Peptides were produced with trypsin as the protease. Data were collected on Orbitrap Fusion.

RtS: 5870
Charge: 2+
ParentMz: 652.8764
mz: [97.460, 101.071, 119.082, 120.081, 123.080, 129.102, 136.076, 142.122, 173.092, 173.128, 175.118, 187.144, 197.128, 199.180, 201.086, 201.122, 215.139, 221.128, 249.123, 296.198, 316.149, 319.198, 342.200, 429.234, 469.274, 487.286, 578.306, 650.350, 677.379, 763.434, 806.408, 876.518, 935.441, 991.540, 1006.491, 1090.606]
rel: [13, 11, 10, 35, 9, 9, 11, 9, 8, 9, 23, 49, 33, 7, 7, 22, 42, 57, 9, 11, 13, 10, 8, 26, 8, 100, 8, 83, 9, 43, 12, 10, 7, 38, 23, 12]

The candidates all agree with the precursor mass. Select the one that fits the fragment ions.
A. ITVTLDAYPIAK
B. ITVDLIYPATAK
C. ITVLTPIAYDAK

The answer is B. Matched b and y ions: 3 for A, 9 for B and 3 for C.

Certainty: 0.99
Ions assigned: 129.102 y1-H2O; 136.076 immonium Y; 173.092 internal-AT; 187.144 a2; 197.128 b2-H2O; 201.122 y2-NH3; 215.139 b2; 296.198 b3-H2O; 316.149 internal-TVD; 319.198 y3; 342.200 internal-DLI; 429.234 b4; 469.274 y5-H2O; 487.286 y5; 650.350 y6; 763.434 y7; 876.518 y8; 991.540 y9; 1090.606 y10